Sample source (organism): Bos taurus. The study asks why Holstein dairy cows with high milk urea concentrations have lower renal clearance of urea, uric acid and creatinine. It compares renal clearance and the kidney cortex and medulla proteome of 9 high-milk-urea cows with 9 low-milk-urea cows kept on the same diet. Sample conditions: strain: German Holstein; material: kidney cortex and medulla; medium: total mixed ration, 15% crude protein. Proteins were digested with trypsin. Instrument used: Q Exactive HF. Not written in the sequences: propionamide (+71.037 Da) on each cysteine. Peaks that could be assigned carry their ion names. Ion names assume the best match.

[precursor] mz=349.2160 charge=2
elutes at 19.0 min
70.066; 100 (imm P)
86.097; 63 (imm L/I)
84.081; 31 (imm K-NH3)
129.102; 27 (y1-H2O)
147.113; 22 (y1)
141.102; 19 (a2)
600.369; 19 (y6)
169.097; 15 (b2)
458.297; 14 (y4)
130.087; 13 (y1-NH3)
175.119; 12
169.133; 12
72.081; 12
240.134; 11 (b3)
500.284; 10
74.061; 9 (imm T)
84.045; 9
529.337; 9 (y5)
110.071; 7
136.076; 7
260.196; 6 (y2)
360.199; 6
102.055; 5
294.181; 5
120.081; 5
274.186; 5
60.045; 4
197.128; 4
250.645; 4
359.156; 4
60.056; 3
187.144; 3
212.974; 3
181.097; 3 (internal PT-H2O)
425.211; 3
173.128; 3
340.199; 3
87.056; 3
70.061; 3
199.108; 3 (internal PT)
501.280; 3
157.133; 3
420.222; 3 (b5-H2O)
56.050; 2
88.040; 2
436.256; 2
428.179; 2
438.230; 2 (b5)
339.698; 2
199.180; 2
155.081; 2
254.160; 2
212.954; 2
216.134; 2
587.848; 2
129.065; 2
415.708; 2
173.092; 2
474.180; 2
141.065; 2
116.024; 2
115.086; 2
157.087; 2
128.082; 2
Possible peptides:
  PAAPTLK (prob. 95%)
PTMs: none
Molecular formula: C32H56N8O9
Theoretical neutral mass: 696.4170 Da
Matched intensity: 67%
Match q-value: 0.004
Source protein: Talin 1 (TLN1, A0AAA9RW41)
Residues: 1343-1349
Organism: Bos taurus
Precursor neutral mass: 696.417 Da
Cleavage: one end was not made by the enzyme
Residues the ladder does not order: P4-T5